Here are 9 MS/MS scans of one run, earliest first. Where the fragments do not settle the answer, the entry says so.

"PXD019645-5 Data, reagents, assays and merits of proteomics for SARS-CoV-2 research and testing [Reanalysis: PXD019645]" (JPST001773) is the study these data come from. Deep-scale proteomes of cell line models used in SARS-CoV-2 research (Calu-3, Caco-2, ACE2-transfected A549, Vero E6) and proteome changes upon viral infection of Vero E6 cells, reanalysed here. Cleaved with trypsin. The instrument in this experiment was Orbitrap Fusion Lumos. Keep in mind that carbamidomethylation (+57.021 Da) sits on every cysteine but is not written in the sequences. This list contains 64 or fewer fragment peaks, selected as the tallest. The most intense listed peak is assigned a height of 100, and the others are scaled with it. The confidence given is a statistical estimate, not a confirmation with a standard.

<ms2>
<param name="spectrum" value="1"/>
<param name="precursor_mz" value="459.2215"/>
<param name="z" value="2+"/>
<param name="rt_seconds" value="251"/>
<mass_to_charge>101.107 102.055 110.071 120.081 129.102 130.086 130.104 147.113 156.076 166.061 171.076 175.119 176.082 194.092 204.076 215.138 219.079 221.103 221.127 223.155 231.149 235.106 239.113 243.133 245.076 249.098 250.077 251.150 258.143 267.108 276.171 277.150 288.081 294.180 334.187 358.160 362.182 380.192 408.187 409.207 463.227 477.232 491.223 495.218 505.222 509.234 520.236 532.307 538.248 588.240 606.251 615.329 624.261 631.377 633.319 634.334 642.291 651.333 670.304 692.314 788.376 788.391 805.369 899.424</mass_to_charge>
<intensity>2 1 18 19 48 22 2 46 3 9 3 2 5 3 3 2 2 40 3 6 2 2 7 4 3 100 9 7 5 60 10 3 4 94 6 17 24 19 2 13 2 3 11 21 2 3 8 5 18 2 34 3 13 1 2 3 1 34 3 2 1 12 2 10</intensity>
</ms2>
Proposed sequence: EHIEDFK
Estimated probability: 0.99
Peak assignments:
  101.107 immonium K
  102.055 a_1
  110.071 immonium H
  120.081 immonium F
  129.102 y_1-H2O
  130.086 y_1-NH3
  130.104 y_1-H2O M+1
  147.113 y_1
  215.138 internal IE-CO
  223.155 internal HI-CO
  239.113 a_2
  243.133 internal IE
  245.076 internal ED
  249.098 b_2-H2O
  251.150 internal HI
  267.108 b_2
  276.171 y_2-H2O
  277.150 y_2-NH3
  294.180 y_2
  358.160 internal IED
  362.182 b_3-H2O
  380.192 b_3
  409.207 y_3
  491.223 b_4-H2O
  495.218 internal HIED
  509.234 b_4
  520.236 y_4-H2O
  538.248 y_4
  606.251 b_5-H2O
  624.261 b_5
  633.319 y_5-H2O
  651.333 y_5
  788.391 y_6

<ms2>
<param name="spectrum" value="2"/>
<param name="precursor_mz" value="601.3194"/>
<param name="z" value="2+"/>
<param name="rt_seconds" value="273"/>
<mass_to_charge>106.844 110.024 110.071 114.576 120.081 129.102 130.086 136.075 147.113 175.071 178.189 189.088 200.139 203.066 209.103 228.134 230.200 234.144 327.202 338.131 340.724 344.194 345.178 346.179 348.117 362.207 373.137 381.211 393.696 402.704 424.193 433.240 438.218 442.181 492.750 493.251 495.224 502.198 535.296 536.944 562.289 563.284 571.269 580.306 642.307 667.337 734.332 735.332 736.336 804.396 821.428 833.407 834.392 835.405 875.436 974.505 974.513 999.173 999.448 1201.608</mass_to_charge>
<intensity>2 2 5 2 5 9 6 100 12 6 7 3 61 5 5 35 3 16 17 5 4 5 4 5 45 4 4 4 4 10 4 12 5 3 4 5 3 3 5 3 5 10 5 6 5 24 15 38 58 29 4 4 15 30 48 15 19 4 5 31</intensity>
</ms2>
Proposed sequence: unidentified

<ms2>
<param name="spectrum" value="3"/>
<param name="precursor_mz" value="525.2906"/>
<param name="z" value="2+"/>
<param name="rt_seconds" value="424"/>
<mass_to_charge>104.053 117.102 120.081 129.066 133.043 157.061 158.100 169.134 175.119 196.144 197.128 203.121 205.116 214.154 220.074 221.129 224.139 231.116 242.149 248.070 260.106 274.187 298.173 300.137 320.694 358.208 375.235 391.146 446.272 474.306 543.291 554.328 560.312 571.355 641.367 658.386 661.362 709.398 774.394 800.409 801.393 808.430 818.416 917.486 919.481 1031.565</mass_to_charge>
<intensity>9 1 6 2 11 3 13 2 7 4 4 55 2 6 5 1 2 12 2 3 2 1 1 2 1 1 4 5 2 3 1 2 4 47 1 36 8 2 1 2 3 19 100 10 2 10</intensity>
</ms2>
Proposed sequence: QIFTNTVAR
Estimated probability: 0.90
Peak assignments:
  120.081 immonium F
  175.119 y_1
  214.154 a_2
  224.139 b_2-H2O
  242.149 b_2
  446.272 y_4
  543.291 y_5-NH3
  560.312 y_5
  661.362 y_6
  808.430 y_7
Likely interfering peptide: MVCSPVTVR, 2+, precursor 524.77. Ions: b_2 231.116, y_2 274.187, y_3 375.235, b_3 391.146, y_4 474.306, y_5 571.355, y_6 658.386, y_7 818.416, y_8 917.486

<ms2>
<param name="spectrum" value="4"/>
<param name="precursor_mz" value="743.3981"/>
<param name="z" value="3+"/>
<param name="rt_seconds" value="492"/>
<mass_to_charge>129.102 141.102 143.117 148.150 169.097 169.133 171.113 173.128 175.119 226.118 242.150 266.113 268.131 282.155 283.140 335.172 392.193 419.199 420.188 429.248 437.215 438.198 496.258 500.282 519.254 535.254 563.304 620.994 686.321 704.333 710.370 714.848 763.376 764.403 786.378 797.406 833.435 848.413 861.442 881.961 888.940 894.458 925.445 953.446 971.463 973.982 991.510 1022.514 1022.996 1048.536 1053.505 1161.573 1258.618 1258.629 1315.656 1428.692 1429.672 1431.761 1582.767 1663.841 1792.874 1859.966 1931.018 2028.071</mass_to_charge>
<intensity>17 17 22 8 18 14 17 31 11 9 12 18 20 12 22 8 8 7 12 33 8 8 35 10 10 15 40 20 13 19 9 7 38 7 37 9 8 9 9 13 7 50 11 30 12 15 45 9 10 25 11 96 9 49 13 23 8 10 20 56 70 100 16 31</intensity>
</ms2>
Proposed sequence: SLPAPVAQRPDSPGGGLQAPGQK
Estimated probability: 0.70
Peak assignments:
  129.102 y_1-H2O
  173.128 a_2
  226.118 internal APG
  283.140 internal PGQ
  429.248 y_4
  500.282 y_5
  881.961 y_18++
  1663.841 y_17
  1859.966 y_19
  1931.018 y_20
  2028.071 y_21

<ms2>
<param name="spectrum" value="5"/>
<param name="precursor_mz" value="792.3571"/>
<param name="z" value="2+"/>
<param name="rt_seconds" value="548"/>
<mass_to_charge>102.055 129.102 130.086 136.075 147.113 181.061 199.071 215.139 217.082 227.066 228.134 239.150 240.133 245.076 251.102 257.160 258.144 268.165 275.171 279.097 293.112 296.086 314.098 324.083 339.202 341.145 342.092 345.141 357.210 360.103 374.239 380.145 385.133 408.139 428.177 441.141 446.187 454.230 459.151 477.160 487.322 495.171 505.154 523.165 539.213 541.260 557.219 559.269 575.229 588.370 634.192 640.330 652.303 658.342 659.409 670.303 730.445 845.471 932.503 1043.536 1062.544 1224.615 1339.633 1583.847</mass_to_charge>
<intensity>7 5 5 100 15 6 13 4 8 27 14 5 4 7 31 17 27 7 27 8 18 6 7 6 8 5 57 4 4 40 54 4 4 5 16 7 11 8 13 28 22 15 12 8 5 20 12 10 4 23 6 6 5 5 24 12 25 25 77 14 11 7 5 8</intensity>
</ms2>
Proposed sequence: EDDYESDAATIVQK
Estimated probability: 0.99
Peak assignments:
  102.055 a_1
  129.102 y_1-H2O
  130.086 y_1-NH3
  136.075 immonium Y
  147.113 y_1
  215.139 internal TI
  217.082 a_2
  227.066 b_2-H2O
  228.134 internal VQ
  245.076 b_2
  251.102 internal DY-CO
  257.160 y_2-H2O
  258.144 y_2-NH3
  275.171 y_2
  279.097 internal DY
  293.112 internal YE
  342.092 b_3-H2O
  345.141 internal SDAA
  357.210 y_3-NH3
  360.103 b_3
  374.239 y_3
  380.145 internal YES
  408.139 internal DYE
  487.322 y_4
  495.171 a_4
  505.154 b_4-H2O
  523.165 b_4
  588.370 y_5
  634.192 b_5-H2O
  659.409 y_6
  730.445 y_7
  845.471 y_8
  932.503 y_9
  1043.536 y_10-H2O
  1224.615 y_11
  1339.633 y_12

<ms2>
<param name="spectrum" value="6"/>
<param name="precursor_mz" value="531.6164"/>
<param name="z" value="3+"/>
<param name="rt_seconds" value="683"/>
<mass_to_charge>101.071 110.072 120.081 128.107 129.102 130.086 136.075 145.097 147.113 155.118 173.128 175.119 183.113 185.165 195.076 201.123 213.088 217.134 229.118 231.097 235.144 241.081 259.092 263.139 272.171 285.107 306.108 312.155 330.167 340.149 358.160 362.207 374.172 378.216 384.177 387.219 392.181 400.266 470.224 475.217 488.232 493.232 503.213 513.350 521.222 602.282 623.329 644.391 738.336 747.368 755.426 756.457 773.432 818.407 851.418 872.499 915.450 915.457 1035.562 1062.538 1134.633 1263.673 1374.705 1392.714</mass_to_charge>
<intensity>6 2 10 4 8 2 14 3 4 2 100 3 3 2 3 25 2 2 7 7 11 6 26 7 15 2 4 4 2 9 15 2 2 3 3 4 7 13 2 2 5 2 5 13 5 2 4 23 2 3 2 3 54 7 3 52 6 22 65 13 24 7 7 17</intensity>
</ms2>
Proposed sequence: TVEEVYVEMLKPR
Estimated probability: 0.99
Peak assignments:
  136.075 immonium Y
  173.128 a_2
  175.119 y_1
  183.113 b_2-H2O
  201.123 b_2
  229.118 internal VE
  231.097 internal EE-CO
  235.144 internal VY-CO
  241.081 internal EE-H2O
  259.092 internal EE
  263.139 internal VY
  272.171 y_2
  312.155 b_3-H2O
  330.167 b_3
  340.149 internal VEE-H2O
  358.160 internal VEE
  362.207 internal VYV
  374.172 internal EML
  378.216 y_6-H2O++
  387.219 y_6++
  392.181 internal EVY
  400.266 y_3
  513.350 y_4
  521.222 internal EEVY
  623.329 y_10-H2O++
  644.391 y_5
  755.426 y_6-H2O
  773.432 y_6
  872.499 y_7
  1035.562 y_8
  1134.633 y_9
  1263.673 y_10
  1374.705 y_11-H2O
  1392.714 y_11

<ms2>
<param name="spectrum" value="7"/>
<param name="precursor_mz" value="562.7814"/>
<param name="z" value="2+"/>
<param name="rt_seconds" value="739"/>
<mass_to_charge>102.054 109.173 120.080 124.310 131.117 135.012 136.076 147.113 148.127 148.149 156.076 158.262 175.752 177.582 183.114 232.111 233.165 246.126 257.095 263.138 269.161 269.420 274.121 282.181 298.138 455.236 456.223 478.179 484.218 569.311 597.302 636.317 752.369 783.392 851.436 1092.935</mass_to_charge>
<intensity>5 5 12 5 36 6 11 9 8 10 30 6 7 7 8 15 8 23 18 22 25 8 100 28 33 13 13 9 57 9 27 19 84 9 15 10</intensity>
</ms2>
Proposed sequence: not identified

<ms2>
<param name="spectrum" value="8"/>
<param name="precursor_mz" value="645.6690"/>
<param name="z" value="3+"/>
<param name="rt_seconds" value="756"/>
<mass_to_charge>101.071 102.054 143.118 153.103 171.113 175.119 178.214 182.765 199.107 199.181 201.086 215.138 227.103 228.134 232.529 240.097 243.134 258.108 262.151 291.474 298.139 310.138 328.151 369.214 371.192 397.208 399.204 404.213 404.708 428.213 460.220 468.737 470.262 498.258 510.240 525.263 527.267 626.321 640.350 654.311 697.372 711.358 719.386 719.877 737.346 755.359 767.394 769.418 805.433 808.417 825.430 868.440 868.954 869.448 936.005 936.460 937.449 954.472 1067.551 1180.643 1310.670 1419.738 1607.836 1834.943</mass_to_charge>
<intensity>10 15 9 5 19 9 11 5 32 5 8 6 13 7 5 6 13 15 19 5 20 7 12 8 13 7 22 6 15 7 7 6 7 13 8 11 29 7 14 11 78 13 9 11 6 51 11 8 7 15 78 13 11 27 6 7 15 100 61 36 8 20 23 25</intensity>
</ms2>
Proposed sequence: unknown

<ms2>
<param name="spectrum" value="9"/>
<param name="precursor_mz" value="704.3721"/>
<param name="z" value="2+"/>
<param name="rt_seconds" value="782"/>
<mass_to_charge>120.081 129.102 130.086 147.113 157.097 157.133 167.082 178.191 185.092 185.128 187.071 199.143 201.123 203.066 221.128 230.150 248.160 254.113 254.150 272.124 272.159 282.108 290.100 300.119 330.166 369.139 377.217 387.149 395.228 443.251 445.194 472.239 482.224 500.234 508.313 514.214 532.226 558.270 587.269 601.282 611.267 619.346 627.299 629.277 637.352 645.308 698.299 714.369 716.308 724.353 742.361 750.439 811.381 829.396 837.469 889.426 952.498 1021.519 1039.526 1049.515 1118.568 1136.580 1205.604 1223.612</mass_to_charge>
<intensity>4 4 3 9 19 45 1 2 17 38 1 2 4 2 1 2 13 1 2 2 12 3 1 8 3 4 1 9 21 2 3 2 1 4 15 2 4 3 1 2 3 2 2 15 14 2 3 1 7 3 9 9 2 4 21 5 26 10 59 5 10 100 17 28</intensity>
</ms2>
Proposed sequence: ALSPSDSLEIFTK
Estimated probability: 0.99
Peak assignments:
  120.081 immonium F
  129.102 y_1-H2O
  130.086 y_1-NH3
  147.113 y_1
  157.097 internal SP-CO
  157.133 a_2
  167.082 internal SP-H2O
  185.092 internal SP
  185.128 b_2
  201.123 internal LS
  203.066 internal SD
  230.150 y_2-H2O
  248.160 y_2
  254.113 internal SPS-H2O
  254.150 b_3-H2O
  272.124 internal SPS
  272.159 b_3
  282.108 internal PSD-H2O
  290.100 internal SDS
  300.119 internal PSD
  330.166 internal SLE
  377.217 y_3-H2O
  387.149 internal SPSD
  395.228 y_3
  443.251 internal SLEI
  445.194 internal DSLE
  500.234 internal PSDSL
  508.313 y_4
  619.346 y_5-H2O
  629.277 internal PSDSLE
  637.352 y_5
  750.439 y_6
  837.469 y_7
  952.498 y_8
  1021.519 y_9-H2O
  1039.526 y_9
  1118.568 y_10-H2O
  1136.580 y_10
  1205.604 y_11-H2O
  1223.612 y_11